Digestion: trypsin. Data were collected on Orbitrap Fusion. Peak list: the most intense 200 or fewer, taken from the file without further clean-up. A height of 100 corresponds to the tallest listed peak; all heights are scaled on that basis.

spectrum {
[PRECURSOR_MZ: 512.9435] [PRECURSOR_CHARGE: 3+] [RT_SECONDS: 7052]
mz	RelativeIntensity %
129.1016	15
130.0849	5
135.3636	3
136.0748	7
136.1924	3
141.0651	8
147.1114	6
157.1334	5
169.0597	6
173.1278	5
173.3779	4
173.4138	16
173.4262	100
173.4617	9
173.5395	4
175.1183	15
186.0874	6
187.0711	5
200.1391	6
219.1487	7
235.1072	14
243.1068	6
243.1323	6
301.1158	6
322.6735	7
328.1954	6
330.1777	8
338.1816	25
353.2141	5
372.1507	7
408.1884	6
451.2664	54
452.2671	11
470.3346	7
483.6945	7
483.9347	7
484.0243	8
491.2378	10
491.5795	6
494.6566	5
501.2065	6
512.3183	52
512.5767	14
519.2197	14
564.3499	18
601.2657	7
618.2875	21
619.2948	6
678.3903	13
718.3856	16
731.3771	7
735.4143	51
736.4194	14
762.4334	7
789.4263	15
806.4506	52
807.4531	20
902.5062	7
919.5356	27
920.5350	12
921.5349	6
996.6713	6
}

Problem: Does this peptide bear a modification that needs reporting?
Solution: None to report.

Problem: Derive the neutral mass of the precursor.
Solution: Applying (m/z − 1.00728) × 3 yields 1535.809 Da.

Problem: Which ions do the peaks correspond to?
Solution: 451.2664 -> y3; 806.4506 -> y7; 735.4143 -> y6; 919.5356 -> y8; 338.1816 -> y2; 618.2875 -> b6; 807.4531 -> y7 isotope; 564.3499 -> y4; 718.3856 -> y6-NH3; 789.4263 -> y7-NH3; 175.1183 -> y1; 736.4194 -> y6 isotope; 519.2197 -> b5; 678.3903 -> y5; 920.5350 -> y8 isotope; 452.2671 -> y3 isotope; 731.3771 -> b7; 372.1507 -> b4; 601.2657 -> b6-NH3; 902.5062 -> y8-NH3; 136.0748 -> imm. Y; 619.2948 -> b6 isotope; 921.5349 -> y8 2nd isotope; 301.1158 -> int DGQ; 243.1068 -> int AGN; 501.2065 -> b5-H2O; 186.0874 -> int GQ; 169.0597 -> b2-H2O; 187.0711 -> b2

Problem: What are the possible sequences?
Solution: ADGQFVLAGNILYR
Reliability: 99%

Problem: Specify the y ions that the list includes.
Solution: y1, y2, y3, y4, y5, y6, y7 and y8.

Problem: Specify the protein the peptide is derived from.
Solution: Large ribosomal subunit protein bL27 (rpmA, A0A3E2VHM0, Enterocloster citroniae), residues 34 to 47; it is shared, with other genes numbering 2.